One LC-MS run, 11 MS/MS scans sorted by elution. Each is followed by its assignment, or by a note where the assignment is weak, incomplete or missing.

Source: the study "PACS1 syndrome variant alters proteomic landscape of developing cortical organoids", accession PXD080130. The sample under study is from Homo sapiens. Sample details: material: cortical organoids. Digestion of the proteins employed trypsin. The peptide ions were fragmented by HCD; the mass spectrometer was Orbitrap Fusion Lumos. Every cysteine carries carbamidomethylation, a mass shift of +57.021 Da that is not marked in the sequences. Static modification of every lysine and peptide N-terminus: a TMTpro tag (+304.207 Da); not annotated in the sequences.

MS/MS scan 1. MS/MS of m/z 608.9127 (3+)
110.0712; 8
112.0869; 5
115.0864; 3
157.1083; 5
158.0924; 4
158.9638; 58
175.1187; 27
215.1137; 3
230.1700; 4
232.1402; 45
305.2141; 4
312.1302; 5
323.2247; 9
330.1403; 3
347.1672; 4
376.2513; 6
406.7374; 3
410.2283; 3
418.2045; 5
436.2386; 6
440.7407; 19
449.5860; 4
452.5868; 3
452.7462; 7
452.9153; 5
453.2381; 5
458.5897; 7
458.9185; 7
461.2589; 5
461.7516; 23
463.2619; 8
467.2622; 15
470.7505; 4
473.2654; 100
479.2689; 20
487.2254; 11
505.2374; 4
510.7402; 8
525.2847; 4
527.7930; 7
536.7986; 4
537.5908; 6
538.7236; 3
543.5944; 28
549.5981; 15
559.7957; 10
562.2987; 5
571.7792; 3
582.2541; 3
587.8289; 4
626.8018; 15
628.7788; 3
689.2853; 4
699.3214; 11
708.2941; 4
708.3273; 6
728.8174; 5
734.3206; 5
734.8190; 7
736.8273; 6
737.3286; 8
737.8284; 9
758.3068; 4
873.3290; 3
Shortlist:
- AHSRDS[Phospho]SDS[Phospho]ADGR (moderate, 80%)
- AHSRDS[Phospho]S[Phospho]DSADGR (very weak, 15%)
From protein: Cleavage and polyadenylation specificity factor subunit 7 (CPSF7, Q8N684)
Annotation (best match):
| m/z | ion |
|---|---|
| 110.0712 | immonium H |
| 112.0869 | immonium R-17 |
| 157.1083 | y(1)-18 |
| 158.0924 | y(1)-17 |
| 175.1187 | y(1) |
| 215.1137 | y(2)-17 |
| 232.1402 | y(2) |
| 305.2141 | intact tag |
| 330.1403 | y(3)-17 |
| 347.1672 | y(3) |
| 376.2513 | b(1) |
| 418.2045 | y(4) |
| 436.2386 | b(5)^2 |
| 470.7505 | b(6)-98^2 |
| 487.2254 | y(5)-98 |
| 571.7792 | b(8)-98^2 |
| 689.2853 | y(7)-98 |

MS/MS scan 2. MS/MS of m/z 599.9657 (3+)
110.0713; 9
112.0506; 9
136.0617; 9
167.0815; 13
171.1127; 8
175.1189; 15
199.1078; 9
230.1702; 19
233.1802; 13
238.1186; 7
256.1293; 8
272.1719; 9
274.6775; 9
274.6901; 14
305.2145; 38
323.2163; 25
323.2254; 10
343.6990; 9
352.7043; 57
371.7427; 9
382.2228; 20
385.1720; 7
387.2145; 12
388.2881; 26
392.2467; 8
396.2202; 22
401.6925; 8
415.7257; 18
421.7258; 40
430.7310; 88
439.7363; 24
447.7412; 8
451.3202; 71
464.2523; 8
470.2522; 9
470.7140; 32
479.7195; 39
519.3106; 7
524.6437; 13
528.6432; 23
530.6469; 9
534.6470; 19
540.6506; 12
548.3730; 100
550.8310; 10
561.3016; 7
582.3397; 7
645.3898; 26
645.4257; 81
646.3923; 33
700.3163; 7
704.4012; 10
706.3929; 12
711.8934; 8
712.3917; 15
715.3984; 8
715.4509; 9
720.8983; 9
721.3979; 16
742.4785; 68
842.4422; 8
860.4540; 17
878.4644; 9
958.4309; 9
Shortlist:
- SRSS[Phospho]SS[Phospho]PPPK (moderate, 80%)
- SRS[Phospho]SSS[Phospho]PPPK (very weak, 15%)
From protein: Serine/arginine repetitive matrix protein 2 (SRRM2, Q9UQ35)
Annotation (best match):
| m/z | ion |
|---|---|
| 274.6775 | b(2)^2 |
| 274.6901 | y(2)^2 |
| 305.2145 | intact tag |
| 323.2163 | y(3)^2 |
| 352.7043 | b(4)-98^2 |
| 371.7427 | y(4)^2 |
| 392.2467 | b(1) |
| 396.2202 | b(5)-98^2 |
| 401.6925 | b(4)^2 |
| 451.3202 | y(1) |
| 479.7195 | b(6)-98^2 |
| 548.3730 | y(2) |
| 645.4257 | y(3) |
| 704.4012 | b(4)-98 |
| 742.4785 | y(4) |
| 958.4309 | b(6)-98 |

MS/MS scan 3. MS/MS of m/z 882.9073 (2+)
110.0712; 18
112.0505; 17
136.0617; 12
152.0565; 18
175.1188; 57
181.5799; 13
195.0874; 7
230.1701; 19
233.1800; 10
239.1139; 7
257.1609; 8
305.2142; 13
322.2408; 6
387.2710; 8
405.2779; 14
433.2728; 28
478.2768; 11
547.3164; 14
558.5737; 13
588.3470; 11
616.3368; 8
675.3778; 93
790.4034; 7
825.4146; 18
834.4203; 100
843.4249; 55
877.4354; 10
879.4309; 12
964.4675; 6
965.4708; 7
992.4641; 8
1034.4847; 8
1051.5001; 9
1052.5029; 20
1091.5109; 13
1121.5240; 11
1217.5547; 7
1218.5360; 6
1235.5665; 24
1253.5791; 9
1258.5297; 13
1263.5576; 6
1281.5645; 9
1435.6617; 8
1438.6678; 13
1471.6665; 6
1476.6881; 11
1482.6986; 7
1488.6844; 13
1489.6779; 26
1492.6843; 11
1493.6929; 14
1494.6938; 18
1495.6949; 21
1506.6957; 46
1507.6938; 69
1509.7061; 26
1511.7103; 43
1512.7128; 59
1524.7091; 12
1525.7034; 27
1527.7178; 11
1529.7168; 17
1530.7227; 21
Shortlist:
- QNS[Phospho]SSSDSGGSIVR (very strong, 98%)
Bond coverage: 10 of 13 | From protein: Epidermal growth factor receptor kinase substrate 8 (EPS8, Q12929)
Annotation:
| m/z | ion |
|---|---|
| 175.1188 | y(1) |
| 257.1609 | y(2)-17 |
| 305.2142 | intact tag |
| 387.2710 | y(3) |
| 405.2779 | a(1) |
| 433.2728 | b(1) |
| 547.3164 | b(2) |
| 588.3470 | y(6) |
| 616.3368 | b(3)-98 |
| 675.3778 | y(7) |
| 790.4034 | y(8) |
| 877.4354 | y(9) |
| 964.4675 | y(10) |
| 965.4708 | y(10)+i |
| 992.4641 | b(7)-98 |
| 1051.5001 | y(11) |

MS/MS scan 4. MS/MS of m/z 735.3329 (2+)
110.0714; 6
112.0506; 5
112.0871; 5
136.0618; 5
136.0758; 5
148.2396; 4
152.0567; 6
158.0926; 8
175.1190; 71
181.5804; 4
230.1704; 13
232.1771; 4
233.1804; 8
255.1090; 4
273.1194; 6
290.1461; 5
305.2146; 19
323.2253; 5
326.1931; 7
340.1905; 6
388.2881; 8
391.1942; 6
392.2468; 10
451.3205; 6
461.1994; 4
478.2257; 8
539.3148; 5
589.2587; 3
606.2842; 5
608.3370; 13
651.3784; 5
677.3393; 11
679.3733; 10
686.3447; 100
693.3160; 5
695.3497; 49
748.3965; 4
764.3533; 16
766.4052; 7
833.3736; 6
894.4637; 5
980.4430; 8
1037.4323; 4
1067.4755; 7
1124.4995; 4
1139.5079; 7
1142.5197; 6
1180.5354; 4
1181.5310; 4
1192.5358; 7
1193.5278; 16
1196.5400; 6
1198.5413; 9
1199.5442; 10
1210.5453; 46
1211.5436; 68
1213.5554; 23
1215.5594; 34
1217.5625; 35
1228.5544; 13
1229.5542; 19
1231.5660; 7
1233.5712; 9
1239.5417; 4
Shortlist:
- SFS[Phospho]ASQSTDR (very strong, 99%)
Bond coverage: 9 of 9 | From protein: Zinc finger and BTB domain-containing protein 21 (ZBTB21, Q9ULJ3)
Annotation:
| m/z | ion |
|---|---|
| 112.0871 | immonium R-17 |
| 158.0926 | y(1)-17 |
| 175.1190 | y(1) |
| 273.1194 | y(2)-17 |
| 290.1461 | y(2) |
| 305.2146 | intact tag |
| 391.1942 | y(3) |
| 392.2468 | b(1) |
| 461.1994 | y(4)-17 |
| 478.2257 | y(4) |
| 539.3148 | b(2) |
| 589.2587 | y(5)-17 |
| 606.2842 | y(5) |
| 608.3370 | b(3)-98 |
| 679.3733 | b(4)-98 |
| 686.3447 | precursor-98^2 |
| 693.3160 | y(6) |
| 764.3533 | y(7) |
| 766.4052 | b(5)-98 |
| 833.3736 | y(8)-98 |
| 894.4637 | b(6)-98 |
| 980.4430 | y(9)-98 |

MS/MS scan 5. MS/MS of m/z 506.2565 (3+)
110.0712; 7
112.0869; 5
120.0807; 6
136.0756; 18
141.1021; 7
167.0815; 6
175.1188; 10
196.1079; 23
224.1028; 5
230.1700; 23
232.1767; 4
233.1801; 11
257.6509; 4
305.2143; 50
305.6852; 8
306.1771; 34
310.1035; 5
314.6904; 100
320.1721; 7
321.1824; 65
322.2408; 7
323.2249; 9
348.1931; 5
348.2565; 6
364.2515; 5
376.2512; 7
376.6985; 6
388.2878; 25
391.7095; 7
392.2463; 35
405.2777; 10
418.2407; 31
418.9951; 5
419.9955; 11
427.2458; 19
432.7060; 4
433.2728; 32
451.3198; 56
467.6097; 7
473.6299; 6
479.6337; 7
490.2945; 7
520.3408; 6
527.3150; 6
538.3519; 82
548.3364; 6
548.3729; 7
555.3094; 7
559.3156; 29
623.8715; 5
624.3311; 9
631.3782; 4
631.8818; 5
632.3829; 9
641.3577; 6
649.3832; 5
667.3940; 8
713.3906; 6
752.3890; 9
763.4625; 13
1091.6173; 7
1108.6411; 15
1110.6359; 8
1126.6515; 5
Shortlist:
- SYS[Phospho]QESK (very strong, 99%)
Bond coverage: 5 of 6 | From protein: G-rich sequence factor 1 (GRSF1, Q12849)
Annotation:
| m/z | ion |
|---|---|
| 136.0756 | immonium Y |
| 305.2143 | intact tag |
| 364.2515 | a(1) |
| 392.2463 | b(1) |
| 451.3198 | y(1) |
| 520.3408 | y(2)-18 |
| 527.3150 | a(2) |
| 538.3519 | y(2) |
| 555.3094 | b(2) |
| 624.3311 | b(3)-98 |
| 649.3832 | y(3)-18 |
| 667.3940 | y(3) |
| 752.3890 | b(4)-98 |

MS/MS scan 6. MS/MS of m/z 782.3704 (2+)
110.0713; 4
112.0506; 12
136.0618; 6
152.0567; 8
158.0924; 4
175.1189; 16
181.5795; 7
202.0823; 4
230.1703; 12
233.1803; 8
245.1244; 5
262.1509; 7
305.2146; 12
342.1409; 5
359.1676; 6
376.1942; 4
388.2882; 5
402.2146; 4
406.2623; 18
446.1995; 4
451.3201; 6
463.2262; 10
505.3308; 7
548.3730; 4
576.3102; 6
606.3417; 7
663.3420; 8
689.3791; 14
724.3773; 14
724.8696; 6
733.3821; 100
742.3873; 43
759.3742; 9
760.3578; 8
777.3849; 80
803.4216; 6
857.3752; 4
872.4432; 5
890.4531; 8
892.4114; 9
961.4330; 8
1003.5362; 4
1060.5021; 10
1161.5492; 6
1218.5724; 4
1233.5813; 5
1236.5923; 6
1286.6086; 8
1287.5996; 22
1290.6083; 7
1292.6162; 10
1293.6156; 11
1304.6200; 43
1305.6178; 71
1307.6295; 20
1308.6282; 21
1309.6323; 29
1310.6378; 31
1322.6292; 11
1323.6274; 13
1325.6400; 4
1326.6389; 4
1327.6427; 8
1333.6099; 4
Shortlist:
- TVS[Phospho]DNSLSNSR (very strong, 99%)
Bond coverage: 10 of 10 | From protein: Formin-binding protein 1 (FNBP1, Q96RU3)
Annotation:
| m/z | ion |
|---|---|
| 158.0924 | y(1)-17 |
| 175.1189 | y(1) |
| 202.0823 | NS internal |
| 245.1244 | y(2)-17 |
| 262.1509 | y(2) |
| 305.2146 | intact tag |
| 359.1676 | y(3)-17 |
| 376.1942 | y(3) |
| 406.2623 | b(1) |
| 446.1995 | y(4)-17 |
| 463.2262 | y(4) |
| 505.3308 | b(2) |
| 576.3102 | y(5) |
| 663.3420 | y(6) |
| 689.3791 | b(4)-98 |
| 733.3821 | precursor-98^2 |
| 759.3742 | y(7)-18 |
| 760.3578 | y(7)-17 |
| 777.3849 | y(7) |
| 803.4216 | b(5)-98 |
| 890.4531 | b(6)-98 |
| 892.4114 | y(8) |
| 961.4330 | y(9)-98 |
| 1003.5362 | b(7)-98 |
| 1060.5021 | y(10)-98 |

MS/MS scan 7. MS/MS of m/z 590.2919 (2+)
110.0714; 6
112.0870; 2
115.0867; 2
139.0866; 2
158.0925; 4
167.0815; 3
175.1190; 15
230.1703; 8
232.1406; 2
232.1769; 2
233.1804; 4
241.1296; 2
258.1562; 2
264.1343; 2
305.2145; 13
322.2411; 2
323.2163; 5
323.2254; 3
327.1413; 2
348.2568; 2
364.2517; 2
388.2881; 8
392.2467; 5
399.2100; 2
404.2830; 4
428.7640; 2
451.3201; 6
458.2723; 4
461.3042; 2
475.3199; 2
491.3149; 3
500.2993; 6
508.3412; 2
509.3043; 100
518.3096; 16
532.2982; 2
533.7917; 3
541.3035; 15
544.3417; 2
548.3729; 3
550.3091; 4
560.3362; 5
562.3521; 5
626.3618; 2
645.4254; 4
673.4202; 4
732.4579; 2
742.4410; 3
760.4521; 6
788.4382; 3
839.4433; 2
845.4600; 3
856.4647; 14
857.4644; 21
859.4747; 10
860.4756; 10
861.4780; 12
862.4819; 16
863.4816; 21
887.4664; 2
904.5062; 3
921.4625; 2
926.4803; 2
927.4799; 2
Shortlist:
- SVS[Phospho]LSM[Oxidation]R (strong, 85%)
Bond coverage: 3 of 6 | From protein: BCL2/adenovirus E1B 19 kDa protein-interacting protein 3-like (BNIP3L, O60238)
Annotation:
| m/z | ion |
|---|---|
| 112.0870 | immonium R-17 |
| 158.0925 | y(1)-17 |
| 175.1190 | y(1) |
| 258.1562 | y(2)-64 |
| 305.2145 | intact tag |
| 364.2517 | a(1) |
| 392.2467 | b(1) |
| 458.2723 | y(4)-64 |
| 491.3149 | b(2) |
| 541.3035 | precursor-98^2 |
| 560.3362 | b(3)-98 |
| 673.4202 | b(4)-98 |
| 760.4521 | b(5)-98 |

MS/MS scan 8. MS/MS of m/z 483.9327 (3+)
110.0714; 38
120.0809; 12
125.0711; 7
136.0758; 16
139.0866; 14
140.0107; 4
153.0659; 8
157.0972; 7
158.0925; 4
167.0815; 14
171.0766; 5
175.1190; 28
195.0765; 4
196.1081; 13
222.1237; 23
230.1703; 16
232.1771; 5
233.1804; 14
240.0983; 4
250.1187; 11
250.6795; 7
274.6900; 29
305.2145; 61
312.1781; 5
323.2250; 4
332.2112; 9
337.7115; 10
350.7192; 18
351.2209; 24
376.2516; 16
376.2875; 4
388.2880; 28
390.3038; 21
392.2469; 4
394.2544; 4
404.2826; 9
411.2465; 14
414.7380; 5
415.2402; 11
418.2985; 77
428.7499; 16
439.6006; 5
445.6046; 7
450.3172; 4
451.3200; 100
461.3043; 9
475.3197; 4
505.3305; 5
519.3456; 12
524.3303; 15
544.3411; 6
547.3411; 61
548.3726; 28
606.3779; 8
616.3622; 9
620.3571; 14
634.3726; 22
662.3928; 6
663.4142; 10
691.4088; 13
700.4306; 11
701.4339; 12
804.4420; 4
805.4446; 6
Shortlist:
- LESTS[Phospho]PK (moderate, 80%)
- LEST[Phospho]SPK (very weak, 20%)
Annotation (best match):
| m/z | ion |
|---|---|
| 274.6900 | y(2)^2 |
| 305.2145 | intact tag |
| 390.3038 | a(1) |
| 418.2985 | b(1) |
| 451.3200 | y(1) |
| 519.3456 | a(2) |
| 547.3411 | b(2) |
| 548.3726 | y(2) |
| 606.3779 | a(3) |
| 616.3622 | b(3)-18 |
| 634.3726 | b(3) |
| 804.4420 | b(5)-98 |

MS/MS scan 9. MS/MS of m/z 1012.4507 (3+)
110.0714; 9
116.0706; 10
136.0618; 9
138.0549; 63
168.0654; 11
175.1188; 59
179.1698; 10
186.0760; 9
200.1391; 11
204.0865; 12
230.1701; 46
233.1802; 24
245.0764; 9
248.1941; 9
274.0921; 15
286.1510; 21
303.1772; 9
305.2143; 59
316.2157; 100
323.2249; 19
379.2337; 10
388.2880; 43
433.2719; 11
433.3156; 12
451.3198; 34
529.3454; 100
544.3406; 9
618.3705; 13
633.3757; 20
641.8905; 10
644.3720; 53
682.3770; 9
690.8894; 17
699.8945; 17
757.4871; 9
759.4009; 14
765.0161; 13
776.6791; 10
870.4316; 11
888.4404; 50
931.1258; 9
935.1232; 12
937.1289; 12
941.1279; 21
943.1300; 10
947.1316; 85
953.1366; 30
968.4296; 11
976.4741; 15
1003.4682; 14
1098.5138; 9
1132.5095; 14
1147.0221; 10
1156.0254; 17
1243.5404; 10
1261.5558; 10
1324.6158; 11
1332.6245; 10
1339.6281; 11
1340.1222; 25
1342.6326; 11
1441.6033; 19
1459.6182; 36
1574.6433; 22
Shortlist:
- RKTSS[Phospho]DDES[Phospho]EEDEDDLLQR (weak, 40%)
- RKTS[Phospho]SDDES[Phospho]EEDEDDLLQR (very weak, 35%)
- RKT[Phospho]SSDDES[Phospho]EEDEDDLLQR (very weak, 20%)
From protein: U3 small nucleolar RNA-associated protein 18 homolog (UTP18, Q9Y5J1)
Annotation (best match):
| m/z | ion |
|---|---|
| 175.1188 | y(1) |
| 286.1510 | y(2)-17 |
| 303.1772 | y(2) |
| 305.2143 | intact tag |
| 433.3156 | a(1) |
| 529.3454 | y(4) |
| 633.3757 | b(6)-98^2 |
| 644.3720 | y(5) |
| 690.8894 | b(7)-98^2 |
| 759.4009 | y(6) |
| 870.4316 | y(7)-18 |
| 888.4404 | y(7) |
| 1003.4682 | y(8) |
| 1132.5095 | y(9) |
| 1243.5404 | y(10)-18 |
| 1261.5558 | y(10) |
| 1459.6182 | y(12)-98 |
| 1574.6433 | y(13)-98 |

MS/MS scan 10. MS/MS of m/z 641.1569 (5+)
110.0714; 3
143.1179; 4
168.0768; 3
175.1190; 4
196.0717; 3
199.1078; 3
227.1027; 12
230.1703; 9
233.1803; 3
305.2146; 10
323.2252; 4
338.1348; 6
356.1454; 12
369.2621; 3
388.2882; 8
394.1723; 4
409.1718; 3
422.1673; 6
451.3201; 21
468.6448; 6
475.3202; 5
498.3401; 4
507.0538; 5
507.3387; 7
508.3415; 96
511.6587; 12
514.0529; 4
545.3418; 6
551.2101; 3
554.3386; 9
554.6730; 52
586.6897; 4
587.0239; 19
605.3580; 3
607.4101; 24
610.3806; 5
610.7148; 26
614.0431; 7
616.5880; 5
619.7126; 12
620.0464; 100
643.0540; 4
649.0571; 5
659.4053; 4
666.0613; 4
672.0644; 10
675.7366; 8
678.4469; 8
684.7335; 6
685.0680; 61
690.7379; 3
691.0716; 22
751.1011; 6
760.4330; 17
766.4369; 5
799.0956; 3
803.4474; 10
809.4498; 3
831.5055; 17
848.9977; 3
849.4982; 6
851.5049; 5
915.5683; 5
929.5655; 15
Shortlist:
- KFSKEEPVSS[Phospho]GPEEAVGK (weak, 55%)
- KFSKEEPVS[Phospho]SGPEEAVGK (weak, 45%)
From protein: Nucleolar protein 56 (NOP56, O00567)
Annotation (best match):
| m/z | ion |
|---|---|
| 199.1078 | EP-28 internal |
| 227.1027 | EP internal |
| 305.2146 | intact tag |
| 338.1348 | EEP-18 internal |
| 356.1454 | EEP internal |
| 369.2621 | b(1)^2 |
| 451.3201 | y(1) |
| 468.6448 | b(4)^3 |
| 508.3415 | y(2) |
| 511.6587 | b(5)^3 |
| 554.6730 | b(6)^3 |
| 587.0239 | b(7)^3 |
| 607.4101 | y(3) |
| 620.0464 | b(8)^3 |
| 649.0571 | b(9)^3 |
| 678.4469 | y(4) |
| 799.0956 | b(13)^3 |
| 831.5055 | b(6)^2 |
| 929.5655 | b(8)^2 |

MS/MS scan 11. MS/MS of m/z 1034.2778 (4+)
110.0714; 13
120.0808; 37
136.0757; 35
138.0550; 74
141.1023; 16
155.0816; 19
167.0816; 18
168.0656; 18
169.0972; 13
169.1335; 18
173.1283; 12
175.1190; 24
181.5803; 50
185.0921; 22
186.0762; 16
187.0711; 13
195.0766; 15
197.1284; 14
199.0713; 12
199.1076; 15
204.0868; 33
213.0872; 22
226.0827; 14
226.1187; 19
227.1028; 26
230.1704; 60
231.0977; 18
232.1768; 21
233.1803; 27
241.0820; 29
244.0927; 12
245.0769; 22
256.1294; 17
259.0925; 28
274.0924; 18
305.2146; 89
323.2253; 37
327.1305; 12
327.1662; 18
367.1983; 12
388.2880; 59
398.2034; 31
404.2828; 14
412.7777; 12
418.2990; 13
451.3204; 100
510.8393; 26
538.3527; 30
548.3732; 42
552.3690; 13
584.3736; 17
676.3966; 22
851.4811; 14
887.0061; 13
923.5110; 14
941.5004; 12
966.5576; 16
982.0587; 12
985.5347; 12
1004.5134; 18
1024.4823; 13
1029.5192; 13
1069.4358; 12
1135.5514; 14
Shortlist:
- KSPVFS[Phospho]DEDS[Phospho]DLDFDISKLEQQSK (moderate, 70%)
- KSPVFS[Phospho]DEDSDLDFDIS[Phospho]KLEQQSK (very weak, 20%)
From protein: U3 small nucleolar ribonucleoprotein protein MPP10 (MPHOSPH10, O00566)
Annotation (best match):
| m/z | ion |
|---|---|
| 120.0808 | immonium F |
| 305.2146 | intact tag |
| 412.7777 | b(2)^2 |
| 451.3204 | y(1) |
| 510.8393 | b(4)^2 |
| 538.3527 | y(2) |
| 584.3736 | b(5)^2 |
| 676.3966 | b(7)-98^2 |
| 923.5110 | y(5) |